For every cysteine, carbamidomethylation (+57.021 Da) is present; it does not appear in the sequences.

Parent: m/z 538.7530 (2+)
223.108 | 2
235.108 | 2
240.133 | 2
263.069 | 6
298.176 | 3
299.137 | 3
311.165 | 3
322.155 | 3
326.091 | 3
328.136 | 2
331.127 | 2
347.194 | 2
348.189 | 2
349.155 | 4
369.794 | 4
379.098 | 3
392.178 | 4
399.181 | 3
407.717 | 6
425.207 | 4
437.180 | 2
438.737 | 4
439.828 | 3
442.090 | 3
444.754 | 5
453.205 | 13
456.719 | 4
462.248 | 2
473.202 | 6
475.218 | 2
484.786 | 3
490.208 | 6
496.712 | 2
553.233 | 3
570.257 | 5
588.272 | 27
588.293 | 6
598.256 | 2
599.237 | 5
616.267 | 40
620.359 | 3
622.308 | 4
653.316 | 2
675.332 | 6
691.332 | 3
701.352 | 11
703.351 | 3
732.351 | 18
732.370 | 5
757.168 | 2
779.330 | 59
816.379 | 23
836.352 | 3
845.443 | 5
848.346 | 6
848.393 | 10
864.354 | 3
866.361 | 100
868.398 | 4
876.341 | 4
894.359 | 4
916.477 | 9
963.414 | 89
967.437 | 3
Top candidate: IPSYYYDR
Posterior probability: 0.99
Modifications: none
Chemical formula: C51H69N11O15
Precursor mass error: -5.6 ppm
Bond coverage: 5 of 7
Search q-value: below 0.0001
Source protein: Tissue factor pathway inhibitor 2 (TFPI2, Q7YRQ8)
Observed mass: 1075.491 Da
Annotation:
223.108 | 2 [none]
235.108 | 2 [none]
240.133 | 2 [none]
263.069 | 6 [none]
298.176 | 3 [b3]
299.137 | 3 [none]
311.165 | 3 [none]
322.155 | 3 [none]
326.091 | 3 [none]
328.136 | 2 [none]
331.127 | 2 [none]
347.194 | 2 [none]
348.189 | 2 [none]
349.155 | 4 [none]
369.794 | 4 [none]
379.098 | 3 [none]
392.178 | 4 [none]
399.181 | 3 [none]
407.717 | 6 [none]
425.207 | 4 [none]
437.180 | 2 [none]
438.737 | 4 [none]
439.828 | 3 [none]
442.090 | 3 [none]
444.754 | 5 [none]
453.205 | 13 [y3]
456.719 | 4 [none]
462.248 | 2 [none]
473.202 | 6 [y7-H2O(2+)]
475.218 | 2 [none]
484.786 | 3 [none]
490.208 | 6 [none]
496.712 | 2 [none]
553.233 | 3 [none]
570.257 | 5 [none]
588.272 | 27 [none]
588.293 | 6 [none]
598.256 | 2 [y4-H2O]
599.237 | 5 [y4-NH3]
616.267 | 40 [y4]
620.359 | 3 [none]
622.308 | 4 [none]
653.316 | 2 [none]
675.332 | 6 [none]
691.332 | 3 [none]
701.352 | 11 [none]
703.351 | 3 [none]
732.351 | 18 [none]
732.370 | 5 [none]
757.168 | 2 [none]
779.330 | 59 [y5]
816.379 | 23 [none]
836.352 | 3 [none]
845.443 | 5 [none]
848.346 | 6 [y6-H2O]
848.393 | 10 [none]
864.354 | 3 [none]
866.361 | 100 [y6]
868.398 | 4 [none]
876.341 | 4 [none]
894.359 | 4 [none]
916.477 | 9 [none]
963.414 | 89 [y7]
967.437 | 3 [none]

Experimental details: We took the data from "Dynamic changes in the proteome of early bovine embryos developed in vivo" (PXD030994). The biological material was derived from Bos taurus. Embryo pools lysed, reduced, alkylated and Trypsin/LysC digested with PreOmics iST kit; one embryo-equivalent (~300 ng) on Aurora C18 nanoLC column, 120 min gradient, timsTOF Pro DDA-PASEF; spectral counting quantification. The peptides come from proteins digested with trypsin. Note that the instrument was timsTOF Pro.